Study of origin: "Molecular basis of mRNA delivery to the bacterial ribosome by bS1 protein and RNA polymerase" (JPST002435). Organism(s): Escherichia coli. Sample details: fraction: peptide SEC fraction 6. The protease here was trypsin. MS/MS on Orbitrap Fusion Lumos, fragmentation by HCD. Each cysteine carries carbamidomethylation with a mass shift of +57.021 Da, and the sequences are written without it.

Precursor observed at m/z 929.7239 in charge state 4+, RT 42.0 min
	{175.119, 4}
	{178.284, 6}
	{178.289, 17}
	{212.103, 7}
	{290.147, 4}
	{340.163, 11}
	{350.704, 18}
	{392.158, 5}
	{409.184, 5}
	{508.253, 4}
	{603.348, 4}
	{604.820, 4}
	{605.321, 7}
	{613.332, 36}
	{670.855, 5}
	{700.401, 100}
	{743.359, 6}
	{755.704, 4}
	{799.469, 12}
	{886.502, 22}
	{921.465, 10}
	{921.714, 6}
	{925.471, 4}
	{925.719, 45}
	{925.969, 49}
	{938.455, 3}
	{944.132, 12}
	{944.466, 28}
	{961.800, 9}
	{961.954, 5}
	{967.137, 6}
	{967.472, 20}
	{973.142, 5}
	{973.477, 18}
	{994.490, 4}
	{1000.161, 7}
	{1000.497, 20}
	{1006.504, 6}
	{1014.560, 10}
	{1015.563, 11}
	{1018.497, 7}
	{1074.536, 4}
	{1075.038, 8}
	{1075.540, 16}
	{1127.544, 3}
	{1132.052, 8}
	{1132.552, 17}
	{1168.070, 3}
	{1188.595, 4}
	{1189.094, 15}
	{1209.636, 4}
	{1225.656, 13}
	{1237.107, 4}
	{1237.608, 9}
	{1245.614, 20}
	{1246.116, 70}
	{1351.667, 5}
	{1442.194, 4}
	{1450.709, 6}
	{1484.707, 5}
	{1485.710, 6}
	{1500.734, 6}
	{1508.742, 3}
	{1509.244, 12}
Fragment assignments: {"y1": 175.119, "y2": 290.147, "y5": 603.348, "y6": 700.401, "y6(2+)": 350.704, "y7": 799.469, "y8": 886.502, "y9": 1014.560, "y11": 1225.656, "y11(2+)": 613.332, "b10": 1127.544, "b13": 1485.710, "b13(2+)": 743.359, "b17(2+)": 961.954, "b18(2+)": 1018.497, "b19(2+)": 1075.038, "b20(2+)": 1132.552, "b21(2+)": 1189.094, "b22(2+)": 1246.116, "b24(2+)": 1351.667, "b25(3+)": 944.132, "b26(3+)": 973.142, "b27(2+)": 1508.742, "y11-NH3(2+)": 604.820, "b11-H2O": 1237.608, "b22-H2O(2+)": 1237.107, "b26-NH3(2+)": 1450.709, "p-NH3(4+)": 925.471, "int(NP)": 212.103, "int(PNQ)": 340.163, "b25(3+) M+1": 944.466, "y9 M+1": 1015.563, "b19(2+) M+1": 1075.540, "b27(2+) M+1": 1509.244}
Assignment: GVSFEIEHVEKDN(deam)PPQDLIDLNPNQSVPTLVDR, probability 60%; alternatively GVSFEIEHVEKDNPPQ(deam)DLIDLNPNQSVPTLVDR, probability 15%; alternatively GVSFEIEHVEKDNPPQDLIDLNPNQSVPTLVDR with an M+1 precursor, probability 10%
Species: Escherichia coli